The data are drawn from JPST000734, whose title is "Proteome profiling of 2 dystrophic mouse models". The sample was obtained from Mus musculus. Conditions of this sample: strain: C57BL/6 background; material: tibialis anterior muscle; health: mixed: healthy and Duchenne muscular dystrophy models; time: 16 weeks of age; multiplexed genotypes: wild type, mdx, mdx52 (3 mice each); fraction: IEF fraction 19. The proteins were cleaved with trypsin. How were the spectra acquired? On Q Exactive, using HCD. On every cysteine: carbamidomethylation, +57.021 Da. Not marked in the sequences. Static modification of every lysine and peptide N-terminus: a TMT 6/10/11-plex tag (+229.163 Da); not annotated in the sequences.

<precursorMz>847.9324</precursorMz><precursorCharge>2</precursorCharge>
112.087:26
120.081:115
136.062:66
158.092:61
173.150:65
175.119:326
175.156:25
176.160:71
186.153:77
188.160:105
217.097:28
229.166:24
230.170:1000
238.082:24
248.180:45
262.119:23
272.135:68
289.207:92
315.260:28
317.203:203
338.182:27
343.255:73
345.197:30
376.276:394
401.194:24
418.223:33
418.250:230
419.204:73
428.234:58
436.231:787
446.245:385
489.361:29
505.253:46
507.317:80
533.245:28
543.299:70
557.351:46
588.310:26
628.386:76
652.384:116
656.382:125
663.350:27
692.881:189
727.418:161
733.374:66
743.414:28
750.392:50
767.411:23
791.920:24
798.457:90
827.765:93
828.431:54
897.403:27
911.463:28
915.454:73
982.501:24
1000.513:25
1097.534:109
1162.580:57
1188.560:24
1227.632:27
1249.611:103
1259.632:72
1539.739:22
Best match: SEPLAATSTGDFNR [confident]
Mods: only the fixed ones
Elemental formula: C69[13C]4H116N19[15N]O26
Calculated monoisotopic mass: 1693.8474 Da
Precursor error: +1.7 ppm
Explained intensity: 64%
Observed mass: 1693.850 Da
Termini: one end was not made by the enzyme
Order not fixed by the main ion series: T7-D11, F12-N13
Fragment ions:
175.12 → y1
436.23 → y3
897.40 → y8
1249.61 → y12
317.20 → b1
446.25 → b2
543.30 → b3
656.38 → b4
727.42 → b5
798.46 → b6
1259.63 → b11
158.09 → y1-NH3
272.14 → y2-NH3
418.22 → y3-H2O
419.20 → y3-NH3
533.25 → y4-H2O
428.23 → b2-H2O
289.21 → a1
418.25 → a2
628.39 → a4
262.12 → int FN
112.09 → imm R-NH3
120.08 → imm F
230.17 → cleaved tag